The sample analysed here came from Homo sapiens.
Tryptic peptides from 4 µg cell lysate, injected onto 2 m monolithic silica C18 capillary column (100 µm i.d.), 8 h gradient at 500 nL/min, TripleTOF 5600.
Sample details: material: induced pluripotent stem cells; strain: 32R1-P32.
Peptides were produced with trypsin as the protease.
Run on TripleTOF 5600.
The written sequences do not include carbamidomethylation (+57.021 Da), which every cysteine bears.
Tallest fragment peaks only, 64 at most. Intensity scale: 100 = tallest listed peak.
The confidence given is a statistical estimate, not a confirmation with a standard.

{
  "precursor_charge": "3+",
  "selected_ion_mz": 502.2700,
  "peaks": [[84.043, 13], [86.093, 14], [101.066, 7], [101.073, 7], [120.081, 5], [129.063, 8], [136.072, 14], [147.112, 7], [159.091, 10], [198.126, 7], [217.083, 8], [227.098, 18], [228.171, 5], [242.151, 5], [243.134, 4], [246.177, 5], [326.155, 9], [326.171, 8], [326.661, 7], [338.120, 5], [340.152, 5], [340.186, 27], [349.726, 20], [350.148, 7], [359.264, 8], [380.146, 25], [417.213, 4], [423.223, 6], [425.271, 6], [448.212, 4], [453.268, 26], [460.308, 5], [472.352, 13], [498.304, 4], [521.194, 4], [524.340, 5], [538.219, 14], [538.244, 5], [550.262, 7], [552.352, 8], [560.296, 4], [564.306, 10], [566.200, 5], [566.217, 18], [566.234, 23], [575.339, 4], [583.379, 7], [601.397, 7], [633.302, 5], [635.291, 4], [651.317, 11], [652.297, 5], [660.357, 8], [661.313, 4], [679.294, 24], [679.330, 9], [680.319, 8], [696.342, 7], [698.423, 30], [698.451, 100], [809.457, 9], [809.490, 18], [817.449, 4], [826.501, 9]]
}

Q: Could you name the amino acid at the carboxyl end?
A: Lysine [K].

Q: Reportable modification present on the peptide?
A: No, nothing to report.

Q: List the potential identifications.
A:
* TDYWLQPEIIVK (prob. 0.99)

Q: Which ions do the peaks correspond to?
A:
84.043 → imm. E-H2O
147.112 → y1
159.091 → imm. W
217.083 → b2
228.171 → y2-H2O
246.177 → y2
340.186 → internal-PEI
349.726 → y6++
359.264 → y3
380.146 → b3
453.268 → internal-PEII
472.352 → y4
566.217 → b4
583.379 → y5-H2O
601.397 → y5
698.451 → y6
809.490 → y7-NH3
826.501 → y7

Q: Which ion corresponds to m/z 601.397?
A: The peak at m/z 601.397 comes from y5, that is, the last 5 residues (EIIVK), charge 1+.

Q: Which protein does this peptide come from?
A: DNA/RNA-binding protein KIN17 (KIN, O60870), residues 277 to 288.

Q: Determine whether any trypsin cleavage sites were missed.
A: None were missed.